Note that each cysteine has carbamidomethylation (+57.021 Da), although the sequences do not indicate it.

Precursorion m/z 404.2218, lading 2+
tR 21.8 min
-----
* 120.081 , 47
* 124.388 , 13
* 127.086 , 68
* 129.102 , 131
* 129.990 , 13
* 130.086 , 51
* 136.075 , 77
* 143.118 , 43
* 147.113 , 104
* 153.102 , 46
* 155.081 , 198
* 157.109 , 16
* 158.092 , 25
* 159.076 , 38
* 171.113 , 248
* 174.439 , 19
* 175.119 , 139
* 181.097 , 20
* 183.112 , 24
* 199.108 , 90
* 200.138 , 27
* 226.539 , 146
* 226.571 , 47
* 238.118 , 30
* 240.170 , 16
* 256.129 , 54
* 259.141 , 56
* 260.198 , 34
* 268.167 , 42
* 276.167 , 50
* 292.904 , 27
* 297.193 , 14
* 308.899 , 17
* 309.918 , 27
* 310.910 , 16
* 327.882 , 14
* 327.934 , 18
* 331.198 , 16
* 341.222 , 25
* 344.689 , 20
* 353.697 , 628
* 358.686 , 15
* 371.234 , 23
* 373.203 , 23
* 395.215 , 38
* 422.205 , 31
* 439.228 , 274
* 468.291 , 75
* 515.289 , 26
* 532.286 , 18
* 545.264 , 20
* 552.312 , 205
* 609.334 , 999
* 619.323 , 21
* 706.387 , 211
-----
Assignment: TPGLYTR
How sure: 99%
PTMs: none
Chemical formula: C36H58N10O11
Calculated mass: 806.4287 Da
Precursor mass error: +0.5 ppm
Cleavages seen: 6 of 6
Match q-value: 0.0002
Neutral mass: 806.429 Da
Residues whose order the peaks leave open: none
Fragment assignments:
-----
* 120.081 , 47 (?)
* 124.388 , 13 (?)
* 127.086 , 68 (internal-PG-CO)
* 129.102 , 131 (?)
* 129.990 , 13 (?)
* 130.086 , 51 (?)
* 136.075 , 77 (Imm-Y)
* 143.118 , 43 (?)
* 147.113 , 104 (?)
* 153.102 , 46 (?)
* 155.081 , 198 (internal-PG)
* 157.109 , 16 (y1-H2O)
* 158.092 , 25 (y1-NH3)
* 159.076 , 38 (?)
* 171.113 , 248 (a2)
* 174.439 , 19 (?)
* 175.119 , 139 (y1)
* 181.097 , 20 (b2-H2O)
* 183.112 , 24 (?)
* 199.108 , 90 (b2)
* 200.138 , 27 (?)
* 226.539 , 146 (?)
* 226.571 , 47 (?)
* 238.118 , 30 (b3-H2O)
* 240.170 , 16 (?)
* 256.129 , 54 (b3)
* 259.141 , 56 (y2-NH3)
* 260.198 , 34 (?)
* 268.167 , 42 (internal-PGL)
* 276.167 , 50 (y2)
* 292.904 , 27 (?)
* 297.193 , 14 (?)
* 308.899 , 17 (?)
* 309.918 , 27 (?)
* 310.910 , 16 (?)
* 327.882 , 14 (?)
* 327.934 , 18 (?)
* 331.198 , 16 (?)
* 341.222 , 25 (?)
* 344.689 , 20 (y6-H2O++)
* 353.697 , 628 (y6++)
* 358.686 , 15 (?)
* 371.234 , 23 (?)
* 373.203 , 23 (?)
* 395.215 , 38 (p-H2O++)
* 422.205 , 31 (y3-NH3)
* 439.228 , 274 (y3)
* 468.291 , 75 (?)
* 515.289 , 26 (?)
* 532.286 , 18 (?)
* 545.264 , 20 (?)
* 552.312 , 205 (y4)
* 609.334 , 999 (y5)
* 619.323 , 21 (?)
* 706.387 , 211 (y6)
-----

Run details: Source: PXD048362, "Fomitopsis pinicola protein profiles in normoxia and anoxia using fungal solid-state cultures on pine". Organism(s): Fomitopsis pinicola. Digest: trypsin. The instrument used was Orbitrap Exploris 480.